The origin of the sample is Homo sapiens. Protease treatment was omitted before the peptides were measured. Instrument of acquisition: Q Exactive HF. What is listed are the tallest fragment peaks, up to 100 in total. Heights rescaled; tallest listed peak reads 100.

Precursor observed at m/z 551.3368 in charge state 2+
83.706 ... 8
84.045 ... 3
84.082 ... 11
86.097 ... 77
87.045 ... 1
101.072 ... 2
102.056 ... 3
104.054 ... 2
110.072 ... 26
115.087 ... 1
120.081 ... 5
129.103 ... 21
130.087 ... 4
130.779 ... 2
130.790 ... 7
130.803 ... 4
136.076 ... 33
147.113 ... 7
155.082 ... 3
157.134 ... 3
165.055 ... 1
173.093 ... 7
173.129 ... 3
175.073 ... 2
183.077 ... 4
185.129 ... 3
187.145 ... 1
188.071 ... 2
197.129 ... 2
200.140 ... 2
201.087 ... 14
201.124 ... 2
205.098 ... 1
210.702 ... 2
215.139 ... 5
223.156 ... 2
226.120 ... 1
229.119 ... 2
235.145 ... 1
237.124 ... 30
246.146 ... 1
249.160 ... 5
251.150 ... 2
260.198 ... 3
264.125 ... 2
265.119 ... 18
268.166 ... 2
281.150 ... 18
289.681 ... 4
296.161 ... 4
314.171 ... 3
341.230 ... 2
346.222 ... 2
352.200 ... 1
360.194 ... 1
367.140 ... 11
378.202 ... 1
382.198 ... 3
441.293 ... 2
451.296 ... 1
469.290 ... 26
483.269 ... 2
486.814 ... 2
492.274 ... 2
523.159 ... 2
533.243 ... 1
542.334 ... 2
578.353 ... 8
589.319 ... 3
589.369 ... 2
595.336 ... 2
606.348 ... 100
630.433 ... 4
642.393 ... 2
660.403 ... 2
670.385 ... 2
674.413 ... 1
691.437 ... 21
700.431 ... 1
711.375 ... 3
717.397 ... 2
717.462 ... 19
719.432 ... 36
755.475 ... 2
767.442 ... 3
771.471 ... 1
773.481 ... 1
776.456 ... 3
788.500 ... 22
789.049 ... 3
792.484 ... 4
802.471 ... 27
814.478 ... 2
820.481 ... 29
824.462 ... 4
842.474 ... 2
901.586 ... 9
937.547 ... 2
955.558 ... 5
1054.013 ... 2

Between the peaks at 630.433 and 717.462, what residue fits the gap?
Observed 87.029, residue mass 87.032, matched to serine (S).

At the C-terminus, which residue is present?
Lysine (K).

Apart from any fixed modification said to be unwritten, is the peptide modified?
No reportable modification.

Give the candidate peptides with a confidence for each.
EALASTRILK (very high)

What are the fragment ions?
147.113 → y1
260.198 → y2
630.433 → y5
717.462 → y6
788.500 → y7
901.586 → y8
451.296 → y8²⁺
486.814 → y9²⁺
201.087 → b2
314.171 → b3
842.474 → b8
955.558 → b9
129.103 → y1-H2O
130.087 → y1-NH3
700.431 → y6-NH3
771.471 → y7-NH3
183.077 → b2-H2O
296.161 → b3-H2O
711.375 → b7-H2O
824.462 → b8-H2O
937.547 → b9-H2O
102.056 → a1
173.093 → a2
814.478 → a8
542.334 → precursor-H2O²⁺
84.045 → imm(E-H2O)
84.082 → imm(K-NH3)
86.097 → imm(L/I)